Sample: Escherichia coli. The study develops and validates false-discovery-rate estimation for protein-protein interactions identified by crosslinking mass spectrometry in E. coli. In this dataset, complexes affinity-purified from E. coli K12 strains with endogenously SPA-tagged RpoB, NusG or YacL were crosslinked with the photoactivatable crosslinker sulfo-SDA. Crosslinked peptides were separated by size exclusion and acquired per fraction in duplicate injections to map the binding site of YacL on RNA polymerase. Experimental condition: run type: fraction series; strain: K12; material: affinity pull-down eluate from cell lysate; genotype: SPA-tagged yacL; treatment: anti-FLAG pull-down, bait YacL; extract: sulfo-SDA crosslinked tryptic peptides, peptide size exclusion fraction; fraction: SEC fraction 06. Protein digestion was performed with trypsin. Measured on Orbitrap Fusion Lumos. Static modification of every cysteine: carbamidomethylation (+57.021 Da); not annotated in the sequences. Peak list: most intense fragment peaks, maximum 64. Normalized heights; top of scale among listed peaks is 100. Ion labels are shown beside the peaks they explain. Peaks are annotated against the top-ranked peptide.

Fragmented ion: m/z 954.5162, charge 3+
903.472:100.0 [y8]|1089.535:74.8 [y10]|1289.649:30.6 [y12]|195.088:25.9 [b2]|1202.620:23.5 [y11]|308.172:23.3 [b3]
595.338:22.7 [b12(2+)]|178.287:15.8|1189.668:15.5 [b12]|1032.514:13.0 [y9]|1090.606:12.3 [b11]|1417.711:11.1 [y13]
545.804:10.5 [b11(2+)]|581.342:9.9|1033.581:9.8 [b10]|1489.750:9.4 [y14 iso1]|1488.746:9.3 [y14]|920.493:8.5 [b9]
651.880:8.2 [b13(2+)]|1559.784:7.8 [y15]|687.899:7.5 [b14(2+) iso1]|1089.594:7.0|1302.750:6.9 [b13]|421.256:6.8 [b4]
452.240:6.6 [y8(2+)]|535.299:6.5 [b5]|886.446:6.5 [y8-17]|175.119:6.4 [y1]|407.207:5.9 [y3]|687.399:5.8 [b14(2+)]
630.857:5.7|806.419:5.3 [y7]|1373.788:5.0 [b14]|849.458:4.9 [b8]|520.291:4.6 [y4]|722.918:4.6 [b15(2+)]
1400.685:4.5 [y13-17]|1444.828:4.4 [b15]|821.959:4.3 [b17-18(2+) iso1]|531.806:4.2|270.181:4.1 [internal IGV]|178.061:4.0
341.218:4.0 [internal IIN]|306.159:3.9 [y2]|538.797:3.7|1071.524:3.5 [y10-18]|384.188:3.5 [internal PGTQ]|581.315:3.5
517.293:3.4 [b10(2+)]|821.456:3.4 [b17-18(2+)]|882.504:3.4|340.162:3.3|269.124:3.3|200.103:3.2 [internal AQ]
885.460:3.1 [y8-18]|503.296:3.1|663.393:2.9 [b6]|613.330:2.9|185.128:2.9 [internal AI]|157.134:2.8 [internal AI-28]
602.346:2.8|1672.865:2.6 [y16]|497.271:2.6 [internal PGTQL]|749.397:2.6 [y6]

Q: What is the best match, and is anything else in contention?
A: GHIINKGEAIGVIAAQSIGEPGTQLTMR
Certainty: secure

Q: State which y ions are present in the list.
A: y1, y2, y3, y4, y6, y7, y8, y9, y10, y11, y12, y13, y14, y15 and y16.

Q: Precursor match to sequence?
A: From the calculated m/z, 954.5149, an error of +1.3 ppm follows.